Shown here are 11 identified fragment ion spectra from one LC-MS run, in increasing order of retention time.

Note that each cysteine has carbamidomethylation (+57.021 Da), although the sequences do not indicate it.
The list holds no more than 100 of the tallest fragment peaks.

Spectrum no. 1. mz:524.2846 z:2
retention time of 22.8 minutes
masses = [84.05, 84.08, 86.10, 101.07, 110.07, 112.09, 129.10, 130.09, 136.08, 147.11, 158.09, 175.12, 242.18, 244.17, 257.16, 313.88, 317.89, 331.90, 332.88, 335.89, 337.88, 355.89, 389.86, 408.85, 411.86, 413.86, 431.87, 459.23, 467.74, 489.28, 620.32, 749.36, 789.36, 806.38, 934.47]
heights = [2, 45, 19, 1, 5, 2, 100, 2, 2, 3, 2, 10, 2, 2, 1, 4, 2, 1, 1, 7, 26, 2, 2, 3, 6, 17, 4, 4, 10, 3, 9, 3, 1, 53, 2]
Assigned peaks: {"y_1": 175.12, "y_4": 489.28, "y_5": 620.32, "y_6": 749.36, "y_7": 806.38, "y_8": 934.47, "y_8++": 467.74, "b_2": 242.18, "y_1-NH3": 158.09, "y_2-NH3": 257.16, "y_7-NH3": 789.36, "y_8-NH3++": 459.23, "imm(E-H2O)": 84.05, "imm(K-NH3)": 84.08, "imm(L/I)": 86.10, "imm(Q)": 101.07, "imm(R-NH3)": 112.09}
Putative peptide: IKGEMSQVR
Conf.: 99%

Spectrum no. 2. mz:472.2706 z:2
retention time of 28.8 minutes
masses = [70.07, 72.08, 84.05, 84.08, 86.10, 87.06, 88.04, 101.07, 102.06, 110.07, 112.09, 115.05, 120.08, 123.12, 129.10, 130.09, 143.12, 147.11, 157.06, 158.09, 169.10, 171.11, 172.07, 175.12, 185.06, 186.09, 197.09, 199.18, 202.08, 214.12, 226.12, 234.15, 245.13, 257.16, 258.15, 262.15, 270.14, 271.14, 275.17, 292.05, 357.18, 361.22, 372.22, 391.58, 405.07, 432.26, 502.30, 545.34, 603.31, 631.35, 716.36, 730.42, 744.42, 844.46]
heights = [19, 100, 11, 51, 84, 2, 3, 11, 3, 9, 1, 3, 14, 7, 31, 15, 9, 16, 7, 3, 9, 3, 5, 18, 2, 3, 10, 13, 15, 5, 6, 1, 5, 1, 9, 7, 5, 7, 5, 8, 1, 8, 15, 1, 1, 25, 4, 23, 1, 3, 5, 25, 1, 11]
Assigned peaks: {"y_1": 175.12, "y_2": 262.15, "y_3": 361.22, "y_4": 432.26, "y_5": 545.34, "y_7": 730.42, "y_8": 844.46, "b_2": 214.12, "b_3": 271.14, "y_1-NH3": 158.09, "y_2-NH3": 245.13, "b_2-NH3": 197.09, "int. AV-CO": 143.12, "int. AV": 171.11, "int. NG": 172.07, "int. GQ": 186.09, "int. AVS": 258.15, "imm(V)": 72.08, "imm(Q-NH3)": 84.05, "imm(L/I)": 86.10, "imm(N)": 87.06, "imm(Q)": 101.07, "imm(R-NH3)": 112.09}
Putative peptide: VNGQLAVSR
Conf.: 99%

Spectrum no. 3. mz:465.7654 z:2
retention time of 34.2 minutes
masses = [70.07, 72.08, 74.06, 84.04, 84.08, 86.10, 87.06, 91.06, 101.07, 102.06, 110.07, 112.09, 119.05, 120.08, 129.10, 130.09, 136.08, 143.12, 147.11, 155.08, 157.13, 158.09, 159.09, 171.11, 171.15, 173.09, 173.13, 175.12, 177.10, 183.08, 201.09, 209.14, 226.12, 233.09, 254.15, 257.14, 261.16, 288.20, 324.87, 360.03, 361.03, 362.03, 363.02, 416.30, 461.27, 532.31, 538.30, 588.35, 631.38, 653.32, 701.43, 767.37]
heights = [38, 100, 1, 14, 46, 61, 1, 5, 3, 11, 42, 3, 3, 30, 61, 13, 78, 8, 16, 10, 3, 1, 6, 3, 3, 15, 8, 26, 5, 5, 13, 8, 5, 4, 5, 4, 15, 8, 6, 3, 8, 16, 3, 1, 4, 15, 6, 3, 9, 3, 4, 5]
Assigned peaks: {"y_1": 147.11, "y_2": 261.16, "y_4": 461.27, "y_5": 532.31, "y_6": 631.38, "b_2": 201.09, "y_1-H2O": 129.10, "y_1-NH3": 130.09, "b_2-H2O": 183.08, "a_1": 102.06, "a_2": 173.09, "imm(V)": 72.08, "imm(E-H2O)": 84.04, "imm(K-NH3)": 84.08, "imm(L/I)": 86.10, "imm(N)": 87.06}
Putative peptide: EAVVASLNK
Conf.: 99%

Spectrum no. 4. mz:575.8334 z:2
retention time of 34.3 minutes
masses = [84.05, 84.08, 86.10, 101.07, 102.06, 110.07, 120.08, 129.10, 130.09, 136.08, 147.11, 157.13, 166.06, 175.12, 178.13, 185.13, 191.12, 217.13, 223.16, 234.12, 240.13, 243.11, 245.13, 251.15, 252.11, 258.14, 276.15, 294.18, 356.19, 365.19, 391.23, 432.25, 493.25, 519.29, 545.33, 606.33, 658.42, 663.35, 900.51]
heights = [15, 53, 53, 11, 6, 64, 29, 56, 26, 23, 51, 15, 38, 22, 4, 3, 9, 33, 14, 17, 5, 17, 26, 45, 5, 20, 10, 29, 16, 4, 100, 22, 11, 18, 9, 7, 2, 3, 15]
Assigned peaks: {"y_1": 147.11, "y_2": 276.15, "y_4": 432.25, "y_5": 545.33, "y_6": 658.42, "y_8": 900.51, "y_9++": 519.29, "b_2": 251.15, "b_3": 365.19, "b_4": 493.25, "b_5": 606.33, "y_1-H2O": 129.10, "y_1-NH3": 130.09, "y_2-H2O": 258.14, "a_2": 223.16, "int. NQ": 243.11, "int. HN": 252.11, "int. NQL": 356.19, "imm(E-H2O)": 84.05, "imm(K-NH3)": 84.08, "imm(L/I)": 86.10, "imm(Q)": 101.07, "imm(E)": 102.06, "imm(H)": 110.07}
Putative peptide: IHNQLIGVEK
Conf.: 99%

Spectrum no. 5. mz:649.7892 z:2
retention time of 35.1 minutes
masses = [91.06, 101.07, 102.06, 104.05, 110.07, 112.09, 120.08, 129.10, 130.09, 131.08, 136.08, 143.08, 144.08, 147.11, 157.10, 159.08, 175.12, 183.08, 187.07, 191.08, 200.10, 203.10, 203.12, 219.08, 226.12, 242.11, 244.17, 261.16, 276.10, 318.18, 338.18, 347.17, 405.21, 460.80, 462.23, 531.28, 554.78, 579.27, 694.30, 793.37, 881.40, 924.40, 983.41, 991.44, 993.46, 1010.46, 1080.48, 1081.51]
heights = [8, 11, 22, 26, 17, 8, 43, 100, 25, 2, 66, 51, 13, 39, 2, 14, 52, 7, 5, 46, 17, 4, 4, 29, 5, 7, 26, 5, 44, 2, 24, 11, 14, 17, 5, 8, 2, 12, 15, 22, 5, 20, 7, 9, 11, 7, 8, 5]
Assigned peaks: {"y_1": 147.11, "y_2": 261.16, "y_3": 318.18, "y_4": 405.21, "y_6": 579.27, "y_7": 694.30, "y_8": 793.37, "y_9": 924.40, "y_11": 1080.48, "b_2": 219.08, "b_3": 276.10, "y_1-H2O": 129.10, "y_1-NH3": 130.09, "a_2": 191.08, "imm(M)": 104.05}
Putative peptide: SMGVMVDSSSGNK
Conf.: 99%

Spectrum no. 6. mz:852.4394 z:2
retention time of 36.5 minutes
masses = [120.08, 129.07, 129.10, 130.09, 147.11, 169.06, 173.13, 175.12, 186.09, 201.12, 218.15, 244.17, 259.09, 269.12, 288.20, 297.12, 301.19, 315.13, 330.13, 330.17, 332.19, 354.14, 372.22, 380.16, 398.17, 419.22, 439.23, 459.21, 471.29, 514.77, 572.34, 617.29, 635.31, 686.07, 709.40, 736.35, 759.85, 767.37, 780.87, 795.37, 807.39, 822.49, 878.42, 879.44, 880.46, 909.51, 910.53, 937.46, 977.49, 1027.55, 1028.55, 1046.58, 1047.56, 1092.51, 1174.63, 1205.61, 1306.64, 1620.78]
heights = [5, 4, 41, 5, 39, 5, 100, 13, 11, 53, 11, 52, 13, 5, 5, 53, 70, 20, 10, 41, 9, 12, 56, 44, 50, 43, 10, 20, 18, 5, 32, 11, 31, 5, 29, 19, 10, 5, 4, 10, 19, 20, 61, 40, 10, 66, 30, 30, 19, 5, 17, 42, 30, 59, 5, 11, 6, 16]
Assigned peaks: {"y_1": 147.11, "y_2": 244.17, "y_3": 301.19, "y_4": 372.22, "y_5": 471.29, "y_6": 572.34, "y_7": 709.40, "y_8": 822.49, "y_9": 909.51, "y_10": 1046.58, "y_11": 1174.63, "b_2": 201.12, "b_3": 330.17, "b_4": 459.21, "b_7": 795.37, "b_11++": 617.29, "y_1-H2O": 129.10, "y_1-NH3": 130.09, "y_10-H2O": 1028.55, "a_2": 173.13, "a_7": 767.37, "int. AG": 129.07, "int. EE": 259.09, "int. EEA": 330.13, "int. SLHT": 439.23}
Putative peptide: SLEEAQHSLHTVAGPK
Conf.: 99%

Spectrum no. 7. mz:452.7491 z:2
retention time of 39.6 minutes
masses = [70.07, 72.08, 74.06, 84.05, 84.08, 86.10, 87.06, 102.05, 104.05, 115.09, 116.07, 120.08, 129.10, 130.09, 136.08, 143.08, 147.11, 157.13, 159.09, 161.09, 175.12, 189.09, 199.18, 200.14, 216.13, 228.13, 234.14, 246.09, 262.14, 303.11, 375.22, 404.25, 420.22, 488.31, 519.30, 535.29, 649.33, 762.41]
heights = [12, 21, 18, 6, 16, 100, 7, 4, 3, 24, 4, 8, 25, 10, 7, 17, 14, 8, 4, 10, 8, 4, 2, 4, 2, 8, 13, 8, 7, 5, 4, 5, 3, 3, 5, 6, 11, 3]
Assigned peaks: {"y_1": 147.11, "y_2": 234.14, "y_4": 404.25, "y_5": 535.29, "y_6": 649.33, "y_7": 762.41, "b_2": 143.08, "y_1-H2O": 129.10, "y_1-NH3": 130.09, "y_2-H2O": 216.13, "a_2": 115.09, "int. LN-CO": 200.14, "int. LN": 228.13, "int. NM": 246.09, "int. NMG": 303.11, "imm(K-NH3)": 84.08, "imm(L/I)": 86.10, "imm(N)": 87.06, "imm(M)": 104.05}
Putative peptide: AALNMGISK
Conf.: 99%

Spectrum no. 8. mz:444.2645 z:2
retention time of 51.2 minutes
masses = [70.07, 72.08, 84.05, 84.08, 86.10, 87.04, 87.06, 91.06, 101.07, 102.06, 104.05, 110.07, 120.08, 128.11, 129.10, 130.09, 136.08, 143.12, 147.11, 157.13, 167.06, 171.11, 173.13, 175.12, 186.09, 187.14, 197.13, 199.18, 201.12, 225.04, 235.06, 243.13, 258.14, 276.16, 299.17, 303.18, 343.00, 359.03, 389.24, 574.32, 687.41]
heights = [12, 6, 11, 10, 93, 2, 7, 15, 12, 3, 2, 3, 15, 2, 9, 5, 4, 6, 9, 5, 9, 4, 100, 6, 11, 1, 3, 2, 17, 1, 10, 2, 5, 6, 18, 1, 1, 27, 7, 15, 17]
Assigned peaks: {"y_1": 147.11, "y_2": 276.16, "y_3": 389.24, "y_5": 574.32, "y_6": 687.41, "b_2": 201.12, "y_1-H2O": 129.10, "y_1-NH3": 130.09, "y_2-H2O": 258.14, "a_2": 173.13, "int. LG-CO": 143.12, "int. LG": 171.11, "int. GQ": 186.09, "int. LE": 243.13, "int. LGQ": 299.17, "imm(E-H2O)": 84.05, "imm(K-NH3)": 84.08, "imm(L/I)": 86.10, "imm(Q)": 101.07, "imm(E)": 102.06}
Putative peptide: SLLGQLEK
Conf.: 99%

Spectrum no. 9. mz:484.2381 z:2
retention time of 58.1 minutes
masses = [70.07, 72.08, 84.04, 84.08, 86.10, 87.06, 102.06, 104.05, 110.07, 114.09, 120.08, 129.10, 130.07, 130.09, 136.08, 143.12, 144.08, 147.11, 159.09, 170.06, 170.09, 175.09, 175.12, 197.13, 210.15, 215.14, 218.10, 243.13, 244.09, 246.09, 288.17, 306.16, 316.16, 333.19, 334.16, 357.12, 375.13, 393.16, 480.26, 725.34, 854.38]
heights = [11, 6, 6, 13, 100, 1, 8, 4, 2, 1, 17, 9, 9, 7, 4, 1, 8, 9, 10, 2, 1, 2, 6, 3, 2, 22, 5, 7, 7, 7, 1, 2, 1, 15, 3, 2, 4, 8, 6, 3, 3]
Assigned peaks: {"y_1": 147.11, "y_2": 333.19, "y_3": 480.26, "y_5": 725.34, "y_6": 854.38, "b_2": 243.13, "y_1-H2O": 129.10, "y_1-NH3": 130.09, "y_2-NH3": 316.16, "a_2": 215.14, "int. NM-CO": 218.10, "int. EN": 244.09, "int. NM": 246.09, "int. FW-CO": 306.16, "int. FW": 334.16, "int. ENM-H2O": 357.12, "int. ENM": 375.13, "int. NMF": 393.16, "imm(E-H2O)": 84.04, "imm(K-NH3)": 84.08, "imm(L/I)": 86.10, "imm(N)": 87.06, "imm(E)": 102.06, "imm(M)": 104.05, "imm(F)": 120.08, "imm(W)": 159.09}
Putative peptide: LENMFWK
Conf.: 99%

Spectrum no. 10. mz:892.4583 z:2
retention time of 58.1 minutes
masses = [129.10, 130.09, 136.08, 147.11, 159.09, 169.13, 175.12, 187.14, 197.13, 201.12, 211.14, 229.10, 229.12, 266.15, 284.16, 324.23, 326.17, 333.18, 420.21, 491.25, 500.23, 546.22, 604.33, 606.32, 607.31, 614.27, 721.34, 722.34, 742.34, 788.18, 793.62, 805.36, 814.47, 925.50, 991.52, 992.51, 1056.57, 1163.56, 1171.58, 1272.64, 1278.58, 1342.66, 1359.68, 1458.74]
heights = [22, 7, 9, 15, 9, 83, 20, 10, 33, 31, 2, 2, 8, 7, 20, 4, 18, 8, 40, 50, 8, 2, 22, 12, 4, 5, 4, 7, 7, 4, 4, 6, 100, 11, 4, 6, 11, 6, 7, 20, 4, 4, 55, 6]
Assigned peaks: {"y_1": 147.11, "y_3": 333.18, "y_4": 420.21, "y_5": 491.25, "y_6": 604.33, "y_8": 814.47, "y_10": 1056.57, "y_11": 1171.58, "y_12": 1272.64, "y_13": 1359.68, "y_14": 1458.74, "b_2": 229.12, "b_3": 326.17, "y_1-H2O": 129.10, "y_1-NH3": 130.09, "y_9-NH3": 925.50, "y_13-NH3": 1342.66, "b_11-NH3": 1163.56, "a_2": 201.12, "int. PV-CO": 169.13, "int. PV": 197.13, "int. LP": 211.14, "int. PVS-H2O": 266.15, "int. PVS": 284.16, "int. PLL": 324.23, "int. PVSTD": 500.23, "int. PVSTDN": 614.27}
Putative peptide: DLPVSTDNQPLLASGEK
Conf.: 99%

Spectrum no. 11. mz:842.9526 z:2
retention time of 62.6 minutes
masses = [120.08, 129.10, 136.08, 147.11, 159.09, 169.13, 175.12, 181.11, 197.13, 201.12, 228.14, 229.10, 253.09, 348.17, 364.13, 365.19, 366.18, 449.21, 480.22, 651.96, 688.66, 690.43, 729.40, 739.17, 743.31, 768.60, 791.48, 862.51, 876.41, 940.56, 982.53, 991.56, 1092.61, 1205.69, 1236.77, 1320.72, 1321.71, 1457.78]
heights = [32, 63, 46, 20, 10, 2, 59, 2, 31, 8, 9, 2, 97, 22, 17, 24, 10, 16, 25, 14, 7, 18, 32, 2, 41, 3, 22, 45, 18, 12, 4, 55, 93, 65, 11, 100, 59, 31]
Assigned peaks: {"y_1": 175.12, "y_6": 690.43, "y_7": 791.48, "y_8": 862.51, "y_9": 991.56, "y_10": 1092.61, "y_11": 1205.69, "y_12": 1320.72, "y_13": 1457.78, "y_13++": 729.40, "b_2": 228.14, "b_3": 365.19, "b_4": 480.22, "b_3-NH3": 348.17, "int. HD": 253.09, "int. HDL": 366.18, "imm(F)": 120.08}
Putative peptide: VQHDLTEATGLVVFR
Conf.: 99%

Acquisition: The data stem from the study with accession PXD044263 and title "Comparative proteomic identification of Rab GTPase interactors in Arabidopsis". The origin of the sample is Arabidopsis thaliana. Sample details: strain: Col-0; material: roots; treatment: naphthyl acetic acid; dose: 5 µM; time: 3 days after treatment (17 days growth); medium: 0.3x Murashige and Skoog, 1% sucrose, liquid; extract: anti-GFP co-immunoprecipitation of crosslinked microsomes. Cleavage enzyme: trypsin. Instrument: Q Exactive.